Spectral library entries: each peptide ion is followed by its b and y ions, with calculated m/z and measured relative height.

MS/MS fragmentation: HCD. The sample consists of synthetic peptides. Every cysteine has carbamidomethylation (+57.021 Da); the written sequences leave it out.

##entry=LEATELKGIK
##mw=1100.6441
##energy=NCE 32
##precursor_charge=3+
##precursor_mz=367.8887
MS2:
#1 [147.113,100] "y(1)"
#2 [159.113,3] "y(3)²⁺"
#3 [243.134,33] "b(2)"
#4 [260.197,19] "y(2)"
#5 [279.702,10] "y(5)²⁺"
#6 [314.171,4] "b(3)"
#7 [317.218,92] "y(3)"
#8 [344.224,4] "y(6)²⁺"
#9 [394.747,48] "y(7)²⁺"
#10 [415.219,7] "b(4)"
#11 [430.266,15] "y(8)²⁺"
#12 [445.313,67] "y(4)"
#13 [558.397,90] "y(5)"
#14 [687.440,76] "y(6)"
#15 [788.488,54] "y(7)"
#16 [859.525,8] "y(8)"
END

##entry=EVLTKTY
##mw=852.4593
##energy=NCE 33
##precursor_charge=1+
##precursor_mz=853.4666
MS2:
#1 [182.081,2] "y(1)"
#2 [229.118,100] "b(2)"
#3 [283.129,16] "y(2)"
#4 [342.202,55] "b(3)"
#5 [411.224,70] "y(3)"
#6 [443.250,44] "b(4)"
#7 [512.271,43] "y(4)"
#8 [571.345,14] "b(5)"
#9 [625.356,21] "y(5)"
#10 [672.393,59] "b(6)"
#11 [724.424,3] "y(6)"
END

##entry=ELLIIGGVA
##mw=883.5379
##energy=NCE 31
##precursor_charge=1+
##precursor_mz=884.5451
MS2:
#1 [189.123,2] "y(2)"
#2 [243.134,43] "b(2)"
#3 [303.166,3] "y(4)"
#4 [356.218,100] "b(3)"
#5 [416.250,9] "y(5)"
#6 [469.302,40] "b(4)"
#7 [529.334,2] "y(6)"
#8 [582.386,4] "b(5)"
#9 [696.429,4] "b(7)"
#10 [795.497,2] "b(8)"
END

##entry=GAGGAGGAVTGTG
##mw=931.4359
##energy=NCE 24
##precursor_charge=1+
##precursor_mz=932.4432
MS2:
#1 [314.146,6] "b(5)"
#2 [335.156,6] "y(4)"
#3 [371.167,7] "b(6)"
#4 [428.189,6] "b(7)"
#5 [434.225,6] "y(5)"
#6 [499.226,39] "b(8)"
#7 [505.262,6] "y(6)"
#8 [562.283,7] "y(7)"
#9 [598.294,100] "b(9)"
#10 [619.305,17] "y(8)"
#11 [690.342,6] "y(9)"
#12 [699.342,64] "b(10)"
#13 [747.363,7] "y(10)"
#14 [756.363,24] "b(11)"
#15 [804.385,21] "y(11)"
#16 [857.411,36] "b(12)"
END

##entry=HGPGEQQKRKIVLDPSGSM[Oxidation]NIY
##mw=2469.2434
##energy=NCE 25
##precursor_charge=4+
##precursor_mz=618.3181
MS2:
#1 [182.081,18] "y(1)"
#2 [195.088,5] "b(2)"
#3 [295.165,5] "y(2)"
#4 [491.288,3] "b(13)³⁺"
#5 [529.630,15] "b(14)³⁺"
#6 [590.992,3] "b(16)³⁺"
#7 [609.999,11] "b(17)³⁺"
#8 [639.010,28] "b(18)³⁺"
#9 [679.886,1] "b(12)²⁺"
#10 [688.021,40] "b(19)³⁺"
#11 [726.036,100] "b(20)³⁺"
#12 [727.044,10] "y(19)³⁺"
#13 [736.428,3] "b(13)²⁺"
#14 [763.730,10] "b(21)³⁺"
#15 [793.942,14] "b(14)²⁺"
#16 [914.495,1] "b(17)²⁺"
#17 [958.011,1] "b(18)²⁺"
#18 [1088.550,2] "b(20)²⁺"
END

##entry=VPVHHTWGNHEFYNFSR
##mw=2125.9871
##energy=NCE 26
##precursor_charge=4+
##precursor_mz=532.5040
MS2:
#1 [175.119,2] "y(1)"
#2 [197.128,6] "b(2)"
#3 [262.151,3] "y(2)"
#4 [336.185,1] "b(6)²⁺"
#5 [343.666,1] "y(5)²⁺"
#6 [389.193,1] "b(10)³⁺"
#7 [409.219,5] "y(3)"
#8 [417.201,1] "y(6)²⁺"
#9 [432.207,7] "b(11)³⁺"
#10 [481.230,3] "b(12)³⁺"
#11 [486.218,1] "y(11)³⁺"
#12 [519.901,2] "y(12)³⁺"
#13 [523.262,12] "y(4)"
#14 [550.251,4] "y(8)²⁺"
#15 [565.587,4] "y(13)³⁺"
#16 [570.315,2] "b(5)"
#17 [583.286,3] "b(10)²⁺"
#18 [611.273,24] "y(14)³⁺"
#19 [635.784,7] "y(10)²⁺"
#20 [644.296,19] "y(15)³⁺"
#21 [647.807,3] "b(11)²⁺"
#22 [676.647,100] "y(16)³⁺"
#23 [686.326,14] "y(5)"
#24 [721.342,2] "b(12)²⁺"
#25 [728.823,7] "y(11)²⁺"
#26 [779.347,6] "y(12)²⁺"
#27 [833.394,15] "y(6)"
#28 [847.877,9] "y(13)²⁺"
#29 [916.406,2] "y(14)²⁺"
#30 [962.437,4] "y(7)"
END

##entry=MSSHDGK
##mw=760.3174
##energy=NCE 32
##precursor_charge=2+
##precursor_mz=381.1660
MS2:
#1 [147.113,64] "y(1)"
#2 [204.134,45] "y(2)"
#3 [219.080,7] "b(2)"
#4 [228.614,3] "y(4)²⁺"
#5 [272.130,5] "y(5)²⁺"
#6 [315.646,5] "y(6)²⁺"
#7 [319.161,44] "y(3)"
#8 [456.220,39] "y(4)"
#9 [543.252,41] "y(5)"
#10 [558.198,5] "b(5)"
#11 [630.284,100] "y(6)"
END

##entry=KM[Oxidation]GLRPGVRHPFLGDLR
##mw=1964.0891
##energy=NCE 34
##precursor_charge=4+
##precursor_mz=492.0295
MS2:
#1 [175.119,15] "y(1)"
#2 [288.203,100] "y(2)"
#3 [301.676,2] "b(5)²⁺"
#4 [409.232,5] "y(7)²⁺"
#5 [460.251,4] "y(4)"
#6 [464.928,2] "b(12)³⁺"
#7 [477.761,1] "y(8)²⁺"
#8 [506.298,2] "b(9)²⁺"
#9 [544.986,1] "y(14)³⁺"
#10 [559.972,14] "b(15)³⁺"
#11 [563.994,24] "y(15)³⁺"
#12 [573.336,7] "y(5)"
#13 [574.827,4] "b(10)²⁺"
#14 [613.005,22] "y(16)³⁺"
#15 [682.383,11] "y(12)²⁺"
#16 [720.404,3] "y(6)"
#17 [817.457,4] "y(7)"
#18 [954.516,1] "y(8)"
END